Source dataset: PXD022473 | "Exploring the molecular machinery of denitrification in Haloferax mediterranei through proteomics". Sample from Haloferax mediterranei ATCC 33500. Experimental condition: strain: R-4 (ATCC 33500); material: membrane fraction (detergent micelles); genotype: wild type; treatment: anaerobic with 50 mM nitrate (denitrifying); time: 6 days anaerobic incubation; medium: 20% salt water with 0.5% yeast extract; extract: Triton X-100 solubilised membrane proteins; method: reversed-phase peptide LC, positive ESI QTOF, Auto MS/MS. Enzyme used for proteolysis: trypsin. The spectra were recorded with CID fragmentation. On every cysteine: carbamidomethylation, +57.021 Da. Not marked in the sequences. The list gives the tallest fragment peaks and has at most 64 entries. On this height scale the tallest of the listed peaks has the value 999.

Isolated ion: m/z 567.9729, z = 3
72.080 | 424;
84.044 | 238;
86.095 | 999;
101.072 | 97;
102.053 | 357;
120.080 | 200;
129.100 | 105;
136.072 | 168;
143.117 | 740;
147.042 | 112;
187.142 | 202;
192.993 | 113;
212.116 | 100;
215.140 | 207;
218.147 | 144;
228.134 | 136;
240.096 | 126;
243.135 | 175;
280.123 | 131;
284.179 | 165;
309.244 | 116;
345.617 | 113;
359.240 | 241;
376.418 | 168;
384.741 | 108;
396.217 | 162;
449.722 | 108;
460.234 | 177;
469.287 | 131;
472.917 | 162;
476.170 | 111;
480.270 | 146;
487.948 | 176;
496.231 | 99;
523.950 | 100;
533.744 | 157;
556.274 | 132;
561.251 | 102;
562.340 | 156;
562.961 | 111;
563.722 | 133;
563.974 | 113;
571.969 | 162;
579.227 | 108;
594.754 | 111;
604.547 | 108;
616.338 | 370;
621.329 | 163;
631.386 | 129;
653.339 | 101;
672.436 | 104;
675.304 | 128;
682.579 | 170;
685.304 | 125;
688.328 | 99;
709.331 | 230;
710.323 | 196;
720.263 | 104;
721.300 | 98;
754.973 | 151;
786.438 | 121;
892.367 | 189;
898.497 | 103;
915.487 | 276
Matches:
1) TLSGELSVEGIEQLAR: high, 90%
Modified residues: none | Molecular formula: C72H124N20O27 | Matched intensity: 32% | Bond coverage: 5 of 15 | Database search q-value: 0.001 | Source protein: Mechanosensitive ion channel (mscS, I3R3T0) | Protein positions: 284-299 | Taxon: Haloferax mediterranei | Residues whose order the peaks leave open: T1-L2, S3-V8, G10-I11, E12-Q13, L14-R16
Peak annotations: 359.24 is y3, 616.34 is y5, 786.44 is y7, 915.49 is y8, 215.14 is b2, 469.29 is y4-18, 187.14 is a2, 72.08 is Imm-V, 84.04 is Imm-E-18, 86.10 is Imm-L/I, 101.07 is Imm-Q, 102.05 is Imm-E